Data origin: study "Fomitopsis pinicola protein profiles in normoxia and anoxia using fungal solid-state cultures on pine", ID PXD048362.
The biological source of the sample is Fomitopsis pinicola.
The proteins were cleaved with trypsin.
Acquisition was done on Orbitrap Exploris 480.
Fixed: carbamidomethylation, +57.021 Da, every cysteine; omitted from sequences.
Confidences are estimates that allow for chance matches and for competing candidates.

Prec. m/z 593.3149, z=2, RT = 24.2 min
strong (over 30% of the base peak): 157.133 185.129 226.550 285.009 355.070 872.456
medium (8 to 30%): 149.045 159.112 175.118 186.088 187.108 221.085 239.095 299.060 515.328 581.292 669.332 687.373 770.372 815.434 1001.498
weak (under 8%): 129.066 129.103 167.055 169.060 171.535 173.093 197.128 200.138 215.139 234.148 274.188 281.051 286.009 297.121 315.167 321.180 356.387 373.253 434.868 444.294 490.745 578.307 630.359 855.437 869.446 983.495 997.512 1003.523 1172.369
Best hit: ALEGQGDAAVVR
ID confidence: firm
Mods: none
Calculated mass: 1184.6149 Da
Precursor mass error: +0.3 ppm
Intensity explained: 36%
Backbone bonds with an ion: 10 of 11
Measured neutral mass: 1184.615 Da
Order not fixed by the main ion series: A1-L2
What each peak is: 157.133 (a2); 872.456 (y9); 185.129 (b2); 1001.498 (y10); 687.373 (y7); 515.328 (y5); 175.118 (y1); 815.434 (y8); 274.188 (y2); 983.495 (y10-H2O); 373.253 (y3); 855.437 (y9-NH3); 444.294 (y4); 630.359 (y6)